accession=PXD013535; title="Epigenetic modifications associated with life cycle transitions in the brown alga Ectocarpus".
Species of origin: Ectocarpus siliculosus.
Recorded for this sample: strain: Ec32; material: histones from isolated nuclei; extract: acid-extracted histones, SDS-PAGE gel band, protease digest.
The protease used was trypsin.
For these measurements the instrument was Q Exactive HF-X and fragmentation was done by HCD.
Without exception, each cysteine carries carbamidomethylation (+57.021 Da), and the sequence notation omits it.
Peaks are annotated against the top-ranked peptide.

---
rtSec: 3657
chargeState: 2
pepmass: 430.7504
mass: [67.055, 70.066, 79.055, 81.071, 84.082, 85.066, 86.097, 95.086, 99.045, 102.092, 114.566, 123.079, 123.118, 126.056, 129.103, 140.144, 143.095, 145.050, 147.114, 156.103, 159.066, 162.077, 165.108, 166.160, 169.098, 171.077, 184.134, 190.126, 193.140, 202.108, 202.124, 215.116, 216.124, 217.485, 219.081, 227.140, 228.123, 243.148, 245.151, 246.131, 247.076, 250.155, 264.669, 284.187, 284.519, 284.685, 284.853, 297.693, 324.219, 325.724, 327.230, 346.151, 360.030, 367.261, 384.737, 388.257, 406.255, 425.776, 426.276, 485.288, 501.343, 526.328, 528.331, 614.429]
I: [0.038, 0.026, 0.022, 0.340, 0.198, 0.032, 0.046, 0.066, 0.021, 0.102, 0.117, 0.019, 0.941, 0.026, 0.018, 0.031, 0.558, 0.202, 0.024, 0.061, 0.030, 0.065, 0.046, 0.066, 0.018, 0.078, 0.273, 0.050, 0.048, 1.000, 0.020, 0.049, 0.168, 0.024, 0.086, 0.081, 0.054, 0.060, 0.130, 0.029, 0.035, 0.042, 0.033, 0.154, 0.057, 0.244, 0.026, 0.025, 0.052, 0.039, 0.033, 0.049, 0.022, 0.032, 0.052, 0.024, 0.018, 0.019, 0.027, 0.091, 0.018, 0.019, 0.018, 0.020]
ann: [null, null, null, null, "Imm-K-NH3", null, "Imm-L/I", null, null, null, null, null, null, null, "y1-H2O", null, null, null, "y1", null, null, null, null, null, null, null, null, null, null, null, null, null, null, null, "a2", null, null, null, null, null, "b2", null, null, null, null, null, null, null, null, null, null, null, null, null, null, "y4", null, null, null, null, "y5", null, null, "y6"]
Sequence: DMLIAGIK (highly likely)
Modified residues: none; Calculated monoisotopic mass: 859.4837 Da; Explained intensity: 7%; Backbone bonds with an ion: 4 of 7; Protein match: Chaperone protein DnaK (dnaK, D1J774); Observed mass: 859.486 Da